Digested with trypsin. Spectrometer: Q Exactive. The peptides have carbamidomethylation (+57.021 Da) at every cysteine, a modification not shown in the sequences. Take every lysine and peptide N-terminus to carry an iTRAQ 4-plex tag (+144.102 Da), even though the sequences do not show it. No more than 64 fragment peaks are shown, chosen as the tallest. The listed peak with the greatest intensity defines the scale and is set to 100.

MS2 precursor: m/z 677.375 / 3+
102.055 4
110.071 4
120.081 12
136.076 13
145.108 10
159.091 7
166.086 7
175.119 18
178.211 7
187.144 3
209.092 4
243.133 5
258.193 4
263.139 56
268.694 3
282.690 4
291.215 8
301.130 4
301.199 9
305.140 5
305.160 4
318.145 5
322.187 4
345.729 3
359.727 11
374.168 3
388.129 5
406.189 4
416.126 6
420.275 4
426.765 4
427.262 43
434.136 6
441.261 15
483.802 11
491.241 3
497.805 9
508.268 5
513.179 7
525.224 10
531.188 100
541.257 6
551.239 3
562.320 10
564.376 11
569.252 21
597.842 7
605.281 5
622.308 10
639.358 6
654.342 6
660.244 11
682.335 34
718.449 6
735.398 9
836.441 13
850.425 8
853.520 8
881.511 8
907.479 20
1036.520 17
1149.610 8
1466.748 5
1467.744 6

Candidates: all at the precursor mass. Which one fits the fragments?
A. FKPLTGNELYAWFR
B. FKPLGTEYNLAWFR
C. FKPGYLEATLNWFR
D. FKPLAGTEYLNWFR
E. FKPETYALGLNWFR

C - FKPGYLEATLNWFR.

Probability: 0.99
Peak labels: imm. E = 102.055 | imm. F = 120.081 | imm. Y = 136.076 | tag ion = 145.108 | imm. W = 159.091 | y1 = 175.119 | b2++ = 282.690 | y2-NH3 = 305.160 | internal PGY = 318.145 | y2 = 322.187 | b4++ = 359.727 | b5++ = 441.261 | y3-NH3 = 491.241 | b6++ = 497.805 | y3 = 508.268 | b7++ = 562.320 | b2 = 564.376 | b8++ = 597.842 | y4-NH3 = 605.281 | y4 = 622.308 | b9-H2O++ = 639.358 | b4 = 718.449 | y5 = 735.398 | y6 = 836.441 | a5 = 853.520 | b5 = 881.511 | y7 = 907.479 | y8 = 1036.520 | y9 = 1149.610 | y12 = 1466.748 | y12 isotope = 1467.744